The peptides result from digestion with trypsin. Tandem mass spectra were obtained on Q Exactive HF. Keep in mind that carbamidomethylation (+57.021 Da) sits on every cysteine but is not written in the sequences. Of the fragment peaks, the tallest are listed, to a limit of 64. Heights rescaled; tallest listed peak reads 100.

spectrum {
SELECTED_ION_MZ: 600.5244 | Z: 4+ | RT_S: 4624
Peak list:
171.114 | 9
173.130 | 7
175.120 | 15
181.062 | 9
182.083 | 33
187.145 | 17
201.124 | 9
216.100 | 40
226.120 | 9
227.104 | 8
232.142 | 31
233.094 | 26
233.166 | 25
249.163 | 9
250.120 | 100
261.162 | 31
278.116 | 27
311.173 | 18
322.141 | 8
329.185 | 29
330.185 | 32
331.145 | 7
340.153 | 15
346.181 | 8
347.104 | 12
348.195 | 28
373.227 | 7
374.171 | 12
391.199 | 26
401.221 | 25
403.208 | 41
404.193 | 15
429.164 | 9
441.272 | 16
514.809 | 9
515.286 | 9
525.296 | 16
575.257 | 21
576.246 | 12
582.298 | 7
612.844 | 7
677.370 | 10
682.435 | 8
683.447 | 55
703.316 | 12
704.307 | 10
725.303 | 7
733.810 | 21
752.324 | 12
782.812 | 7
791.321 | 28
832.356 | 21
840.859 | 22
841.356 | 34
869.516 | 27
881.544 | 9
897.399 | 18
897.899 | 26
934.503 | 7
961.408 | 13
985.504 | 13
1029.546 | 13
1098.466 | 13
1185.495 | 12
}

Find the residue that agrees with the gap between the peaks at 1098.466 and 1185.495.
Observed 87.029, residue mass 87.032, matched to serine (S).

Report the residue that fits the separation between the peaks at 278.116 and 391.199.
It works out to 113.083, which fits leucine or isoleucine (L/I) (residue mass 113.084).

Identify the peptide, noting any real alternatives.
NYLSQLVDGSHSHEEQGDGNGR
Confidence: secure, 99%
Competing matches: none

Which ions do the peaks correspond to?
[(250.120, "a2"), (403.208, "y4"), (841.356, "y16++ M+1"), (232.142, "y2"), (329.185, "internal-LSQ"), (791.321, "y15++"), (278.116, "b2"), (897.899, "y17++ M+1"), (391.199, "b3"), (840.859, "y16++"), (733.810, "y14++"), (575.257, "y6"), (832.356, "y8"), (897.399, "y17++"), (311.173, "internal-LSQ-H2O"), (175.120, "y1"), (961.408, "y9"), (1098.466, "y10"), (1185.495, "y11"), (703.316, "y7"), (374.171, "b3-NH3"), (782.812, "y15-NH3++")]

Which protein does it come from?
Cuticular protein, putative (IscW_ISCW024407, B7PPI1, Ixodes scapularis), residues 19 to 40.